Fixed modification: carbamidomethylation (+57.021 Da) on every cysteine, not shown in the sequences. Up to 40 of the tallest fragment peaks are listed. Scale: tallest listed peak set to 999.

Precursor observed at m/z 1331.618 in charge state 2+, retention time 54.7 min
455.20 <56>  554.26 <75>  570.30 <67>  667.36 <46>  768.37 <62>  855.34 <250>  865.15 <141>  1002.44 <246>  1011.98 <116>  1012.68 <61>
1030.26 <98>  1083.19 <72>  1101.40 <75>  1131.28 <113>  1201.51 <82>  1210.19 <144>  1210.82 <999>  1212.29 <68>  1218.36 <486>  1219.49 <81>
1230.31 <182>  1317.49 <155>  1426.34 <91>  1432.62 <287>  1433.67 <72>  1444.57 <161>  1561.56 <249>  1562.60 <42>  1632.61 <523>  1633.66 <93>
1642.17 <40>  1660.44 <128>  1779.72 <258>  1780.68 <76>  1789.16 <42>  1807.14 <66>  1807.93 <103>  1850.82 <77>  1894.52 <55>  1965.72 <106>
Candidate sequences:
  ELPELDDAFAEDVSEFSTLDEYK (0.90)
Modifications: none | Chemical formula: C118H172N24O46 | Cleavages seen: 14 of 22 | Protein: Trigger factor (tig, A0A136WDY1) | Location: 246-268 | Observed mass: 2661.221 Da | Order not fixed by the main ion series: E1-L2, P3-D6, L19-K23
Ion assignments:
ion	m/z
y5	667.36
y6	768.37
y7	855.34
b8-H2O	865.15
y8	1002.44
b9	1030.26
b10-H2O	1083.19
b10	1101.40
y9	1131.28
y10-NH3 or y21-H2O^2	1201.51
y21^2	1210.82
b11-H2O	1212.29
y10	1218.36
y10 13C	1219.49
b11	1230.31
y11	1317.49
b13-H2O	1426.34
y12	1432.62
y12 13C	1433.67
b13	1444.57
y13	1561.56
y13 13C	1562.60
y14	1632.61
y14 13C	1633.66
b15	1660.44
y15	1779.72
y15 13C	1780.68
b16	1807.93
y16	1850.82
b17	1894.52
y17	1965.72

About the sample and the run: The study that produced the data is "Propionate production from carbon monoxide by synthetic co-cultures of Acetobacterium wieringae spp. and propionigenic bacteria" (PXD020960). Species in the dataset: Acetobacterium wieringae and Anaerotignum neopropionicum DSM 3847. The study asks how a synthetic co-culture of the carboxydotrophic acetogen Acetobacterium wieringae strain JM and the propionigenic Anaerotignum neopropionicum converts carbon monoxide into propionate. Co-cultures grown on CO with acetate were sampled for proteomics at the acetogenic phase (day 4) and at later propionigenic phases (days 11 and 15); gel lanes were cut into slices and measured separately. Sample conditions: strain: Acetobacterium wieringae strain JM + Anaerotignum neopropionicum DSM 3847; material: cell pellet; treatment: carbon monoxide with 20 mM acetate; medium: basal medium with 1 mM formate, 0.1 g/L yeast extract, 20 mM acetate, CO/N2/CO2 (50:30:20) headspace; time: day 15; extract: SDS lysate, in-gel trypsin digest; fraction: gel slice 2. Enzymatic digestion was performed using trypsin. Mass spectrometer LTQ Orbitrap, fragmentation CID. Fragment tolerance: 0.5 m/z.